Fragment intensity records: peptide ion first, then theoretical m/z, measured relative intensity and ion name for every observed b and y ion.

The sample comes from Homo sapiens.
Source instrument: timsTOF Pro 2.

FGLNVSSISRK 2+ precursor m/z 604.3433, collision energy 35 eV
390.246 (30) "y_3"
432.224 (13) "b_4"
531.293 (41) "b_5"
590.362 (28) "y_5"
677.394 (100) "y_6"
776.462 (32) "y_7"
890.505 (25) "y_8"
1003.589 (21) "y_9"
1060.611 (19) "y_10"

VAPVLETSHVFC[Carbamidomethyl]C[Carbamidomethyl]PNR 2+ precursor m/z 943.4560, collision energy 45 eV
386.215 (55) "y_3"
480.318 (54) "b_5"
546.245 (79) "y_4"
706.276 (29) "y_5"
710.408 (65) "b_7"
797.440 (52) "b_8"
853.344 (36) "y_6"
934.499 (42) "b_9"
952.413 (29) "y_7"
1033.568 (100) "b_10"
1089.472 (35) "y_8"
1176.504 (35) "y_9"
1277.551 (48) "y_10"
1500.697 (45) "b_13"
1519.678 (52) "y_12"

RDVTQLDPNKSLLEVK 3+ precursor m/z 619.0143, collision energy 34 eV
357.201 (86) "b_6++"
371.204 (51) "b_3"
465.785 (54) "y_8++"
472.251 (100) "b_4"
488.308 (80) "y_4"
514.311 (86) "y_9++"
600.310 (62) "b_5"
601.392 (9) "y_5"
627.826 (69) "b_11++"
684.367 (64) "b_12++"
688.424 (73) "y_6"
692.396 (42) "y_12++"
713.394 (87) "b_6"
805.431 (56) "b_14++"
816.519 (66) "y_7"
828.421 (88) "b_7"
925.474 (61) "b_8"
930.562 (24) "y_8"
1027.615 (65) "y_9"
1039.517 (63) "b_9"
1142.642 (59) "y_10"
1167.612 (70) "b_10"
1609.854 (52) "b_14"

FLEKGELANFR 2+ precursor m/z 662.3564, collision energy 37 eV
390.202 (33) "b_3"
436.230 (26) "y_3"
507.267 (49) "y_4"
518.297 (39) "b_4"
575.319 (17) "b_5"
620.352 (35) "y_5"
704.361 (35) "b_6"
749.394 (46) "y_6"
806.416 (100) "y_7"
888.483 (20) "b_8"
934.510 (81) "y_8"
1002.525 (26) "b_9"
1063.553 (35) "y_9"
1149.594 (21) "b_10"

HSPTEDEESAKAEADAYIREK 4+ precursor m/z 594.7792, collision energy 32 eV
225.098 (77) "b_2"
322.151 (46) "b_3"
390.224 (77) "y_6++"
423.199 (48) "b_4"
432.257 (35) "y_3"
447.738 (76) "y_7++"
545.341 (89) "y_4"
552.241 (40) "b_5"
583.296 (52) "y_10++"
647.344 (69) "y_11++"
667.268 (55) "b_6"
682.862 (80) "y_12++"
706.302 (69) "b_13++"
708.404 (66) "y_5"
726.378 (74) "y_13++"
741.821 (32) "b_14++"
779.441 (42) "y_6"
790.899 (66) "y_14++"
796.311 (88) "b_7"
799.334 (100) "b_15++"
834.853 (44) "b_16++"
855.421 (66) "y_15++"
894.468 (47) "y_7"
912.934 (53) "y_16++"
925.353 (94) "b_8"
965.505 (52) "y_8"
977.455 (70) "y_17++"
1012.385 (18) "b_9"
1027.979 (74) "y_18++"
1083.422 (30) "b_10"
1094.548 (62) "y_9"
1165.585 (25) "y_10"
1211.517 (50) "b_11"
1293.680 (38) "y_11"

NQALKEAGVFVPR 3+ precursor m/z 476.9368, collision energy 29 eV
272.172 (27) "y_2"
309.192 (24) "y_5++"
314.146 (26) "b_3"
342.687 (30) "b_6++"
371.240 (29) "y_3"
501.790 (52) "y_9++"
518.309 (100) "y_4"
558.332 (7) "y_10++"
593.851 (31) "y_11++"
617.377 (14) "y_5"
657.880 (23) "y_12++"
674.398 (31) "y_6"
684.367 (15) "b_6"
745.436 (68) "y_7"
755.405 (24) "b_7"
812.426 (36) "b_8"
874.478 (21) "y_8"
1058.563 (15) "b_10"
1115.657 (28) "y_10"

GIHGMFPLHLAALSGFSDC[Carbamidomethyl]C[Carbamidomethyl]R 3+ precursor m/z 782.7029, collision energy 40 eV
495.180 (43) "y_3"
495.753 (85) "b_9++"
552.295 (100) "b_10++"
587.813 (37) "b_11++"
610.207 (33) "y_4"
623.332 (46) "b_12++"
643.302 (19) "b_6"
679.874 (46) "b_13++"
697.239 (32) "y_5"
723.390 (70) "b_14++"
747.335 (6) "y_13++"
751.900 (52) "b_15++"
825.435 (26) "b_16++"
844.308 (47) "y_6"
852.403 (73) "y_15++"
853.439 (24) "b_8"
901.329 (41) "y_7"
988.361 (44) "y_8"
990.498 (30) "b_9"
1019.968 (6) "y_18++"
1088.498 (52) "y_19++"
1101.445 (25) "y_9"
1172.482 (23) "y_10"
1243.519 (13) "y_11"
1245.656 (6) "b_12"
1356.604 (32) "y_12"

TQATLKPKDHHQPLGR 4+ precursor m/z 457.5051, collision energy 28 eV
230.114 (59) "b_2"
345.224 (35) "y_3"
354.201 (77) "y_6++"
402.198 (62) "b_4"
422.730 (73) "y_7++"
442.277 (100) "y_4"
480.244 (68) "y_8++"
544.291 (73) "y_9++"
560.809 (34) "b_10++"
570.336 (46) "y_5"
592.818 (47) "y_10++"
656.865 (56) "y_11++"
707.395 (40) "y_6"
713.407 (51) "y_12++"
844.454 (50) "y_7"
959.481 (28) "y_8"
983.552 (62) "b_9"
1087.576 (13) "y_9"
1184.628 (24) "y_10"

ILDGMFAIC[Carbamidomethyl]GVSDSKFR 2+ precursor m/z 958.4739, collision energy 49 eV
342.202 (100) "b_3"
399.224 (6) "b_4"
450.282 (32) "y_3"
530.264 (59) "b_5"
537.314 (56) "y_4"
677.333 (38) "b_6"
739.373 (6) "y_6"
748.370 (51) "b_7"
838.442 (41) "y_7"
861.454 (27) "b_8"
895.463 (33) "y_8"
1021.485 (24) "b_9"
1055.494 (29) "y_9"
1168.578 (11) "y_10"
1239.615 (23) "y_11"
1386.683 (27) "y_12"
1689.772 (16) "y_15"

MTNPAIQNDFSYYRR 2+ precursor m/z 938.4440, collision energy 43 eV
331.220 (47) "y_2"
515.228 (76) "b_5"
628.312 (100) "b_6"
657.347 (9) "y_4"
744.379 (55) "y_5"
891.447 (62) "y_6"
985.441 (53) "b_9"

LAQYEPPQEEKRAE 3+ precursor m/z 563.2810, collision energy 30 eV
375.199 (46) "y_3"
381.193 (44) "y_6++"
445.222 (83) "y_7++"
476.250 (35) "b_4"
493.749 (56) "y_8++"
503.294 (47) "y_4"
542.275 (68) "y_9++"
605.293 (53) "b_5"
606.796 (45) "y_10++"
632.336 (47) "y_5"
688.328 (45) "y_11++"
702.346 (31) "b_6"
752.357 (51) "y_12++"
761.379 (40) "y_6"
787.876 (100) "y_13++"
889.437 (24) "y_7"
986.490 (67) "y_8"
1083.543 (55) "y_9"
1212.585 (27) "y_10"
1375.649 (6) "y_11"

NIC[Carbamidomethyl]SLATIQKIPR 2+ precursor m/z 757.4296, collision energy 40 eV
228.134 (39) "b_2"
272.172 (59) "y_2"
385.256 (49) "y_3"
388.165 (100) "b_3"
475.197 (24) "b_4"
588.281 (51) "b_5"
641.409 (55) "y_5"
659.318 (85) "b_6"
754.493 (42) "y_6"
855.541 (81) "y_7"
926.578 (64) "y_8"
1039.662 (26) "y_9"
1126.694 (46) "y_10"
1242.688 (29) "b_11"
1286.725 (82) "y_11"

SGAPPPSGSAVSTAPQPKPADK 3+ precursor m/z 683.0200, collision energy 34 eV
410.203 (89) "b_5"
819.428 (97) "y_17++"
867.955 (90) "y_18++"
880.489 (77) "y_8"
916.481 (100) "y_19++"
1052.573 (45) "y_10"